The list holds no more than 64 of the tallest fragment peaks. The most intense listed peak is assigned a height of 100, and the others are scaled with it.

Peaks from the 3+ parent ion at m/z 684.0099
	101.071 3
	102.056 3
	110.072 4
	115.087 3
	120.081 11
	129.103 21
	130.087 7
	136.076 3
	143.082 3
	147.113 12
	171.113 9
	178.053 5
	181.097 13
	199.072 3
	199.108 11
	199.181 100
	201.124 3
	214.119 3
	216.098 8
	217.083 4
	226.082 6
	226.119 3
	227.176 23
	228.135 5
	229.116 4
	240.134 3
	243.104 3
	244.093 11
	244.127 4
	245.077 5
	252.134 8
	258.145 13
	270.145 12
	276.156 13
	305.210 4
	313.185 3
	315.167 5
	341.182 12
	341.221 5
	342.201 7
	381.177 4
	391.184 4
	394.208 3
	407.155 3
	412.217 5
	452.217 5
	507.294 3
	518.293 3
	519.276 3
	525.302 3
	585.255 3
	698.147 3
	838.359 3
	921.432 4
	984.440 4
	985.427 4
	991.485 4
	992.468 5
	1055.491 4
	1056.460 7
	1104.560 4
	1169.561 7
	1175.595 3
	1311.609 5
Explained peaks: a2 at 199.181 | b2 at 227.176 | y1-H2O at 129.103 | y2-H2O at 258.145 | y2 at 276.156 | internal PT-H2O at 181.097 | internal PTAA at 341.182 | internal PTA at 270.145 | y1 at 147.113 | internal PT at 199.108 | internal NE at 244.093 | imm. F at 120.081 | internal PT-CO at 171.113 | internal NE-CO at 216.098 | internal PTA-H2O at 252.134 | y1-NH3 at 130.087 | y10 at 1169.561 | y9 at 1056.460 | internal NE-H2O at 226.082 | internal IN at 228.135 | b3 at 341.221 | y12 at 1311.609 | internal PTAAA at 412.217 | internal N(+0.98)E at 245.077 | internal TAAA at 315.167 | y9-CH4SO at 992.468 | internal N(+0.98)E-CO at 217.083 | internal DK at 244.127 | y8-CH4SO at 921.432 | y3 at 391.184 | y8 at 985.427 | internal AA-CO at 115.087 | y7 at 838.359 | imm. E at 102.056 | internal AAA at 214.119 | y4 at 519.276 | internal AA at 143.082 | internal PTAAAL at 525.302
Candidates:
- IINEPTAAALAFGM(+15.99)DKN(+0.98)EK (0.99)
Modifications: oxidation on M14 and deamidation on N17
Elemental formula: C89H144N22O31S
Theoretical neutral mass: 2049.0089 Da
Backbone bonds with an ion: 11 of 18
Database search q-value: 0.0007
Organism: Cupriavidus necator
Observed mass: 2049.008 Da
Order taken from the database: E4-A7, G13-D15

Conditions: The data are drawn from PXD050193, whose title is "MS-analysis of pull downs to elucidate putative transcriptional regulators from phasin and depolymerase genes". Species: Cupriavidus necator H16. Conditions of this sample: strain: Re2058/pCB113 (derived from H16); material: promoter pull-down eluate from crude protein extract; medium: mineral salts medium with canola oil and urea; treatment: promoter DNA pull-down. Protease for the digest: trypsin. The peptides were measured on Q Exactive HF. Where isotope peaks gave a fragment's charge, it was converted to its singly charged m/z.